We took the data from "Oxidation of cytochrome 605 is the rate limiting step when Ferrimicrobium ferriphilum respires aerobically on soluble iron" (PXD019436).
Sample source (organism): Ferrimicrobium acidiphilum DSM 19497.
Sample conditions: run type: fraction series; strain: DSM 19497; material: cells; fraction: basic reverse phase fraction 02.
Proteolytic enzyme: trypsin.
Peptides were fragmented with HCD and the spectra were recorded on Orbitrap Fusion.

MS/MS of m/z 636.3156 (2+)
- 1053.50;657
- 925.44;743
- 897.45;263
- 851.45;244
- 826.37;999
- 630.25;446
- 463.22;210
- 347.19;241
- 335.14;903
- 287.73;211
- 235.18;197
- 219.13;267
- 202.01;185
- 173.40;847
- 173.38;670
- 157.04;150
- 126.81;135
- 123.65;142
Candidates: {"ADDRGDPVVQLS": 0.90}
Elemental formula: C52H86N16O21 | Intensity explained: 47% | Bonds covered: 4 of 11 | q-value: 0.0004 | Source protein: L-lysine--8-amino-7-oxononanoate transaminase (bioK1, A0A0D8FYE0) | Position in protein: 414-425 | Precursor neutral mass: 1270.617 Da | Order not fixed by the main ion series: A1-D6, P7-V8, L11-S12
Annotation: y2 at 219.13, y3 at 347.19, b9++ at 463.22, b6 at 630.25, b8 at 826.37, b9 at 925.44, b10 at 1053.50